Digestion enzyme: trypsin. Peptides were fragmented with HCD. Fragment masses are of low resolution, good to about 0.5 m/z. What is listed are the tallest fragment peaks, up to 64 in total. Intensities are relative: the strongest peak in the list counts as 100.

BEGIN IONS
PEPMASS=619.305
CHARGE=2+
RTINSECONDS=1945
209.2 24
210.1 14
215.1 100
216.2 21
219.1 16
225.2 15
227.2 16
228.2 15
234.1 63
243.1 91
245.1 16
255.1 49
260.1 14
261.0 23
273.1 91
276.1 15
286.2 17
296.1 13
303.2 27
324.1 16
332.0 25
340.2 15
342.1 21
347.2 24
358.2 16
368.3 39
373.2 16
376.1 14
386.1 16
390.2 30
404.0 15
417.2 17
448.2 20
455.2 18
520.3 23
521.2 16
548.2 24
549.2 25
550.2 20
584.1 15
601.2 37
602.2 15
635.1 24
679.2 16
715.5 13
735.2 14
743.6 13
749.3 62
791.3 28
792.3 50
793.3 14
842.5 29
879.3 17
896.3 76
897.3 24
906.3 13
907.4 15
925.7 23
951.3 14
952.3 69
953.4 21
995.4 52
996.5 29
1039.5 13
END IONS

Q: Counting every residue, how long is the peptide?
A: 10 residues in total.

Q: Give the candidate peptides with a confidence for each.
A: EIVFNNMSQR
Confidence: 0.99
Could also be: none

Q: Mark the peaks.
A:
mz,ion
215.1,a2
225.2,b2-H2O
243.1,b2
303.2,y2
324.1,b3-H2O
342.1,b3
390.2,y3
521.2,y4
635.1,y5
749.3,y6
879.3,y7-NH3
896.3,y7
897.3,y7 M+1
995.4,y8
996.5,y8 M+1

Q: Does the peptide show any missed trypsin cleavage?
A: No, none.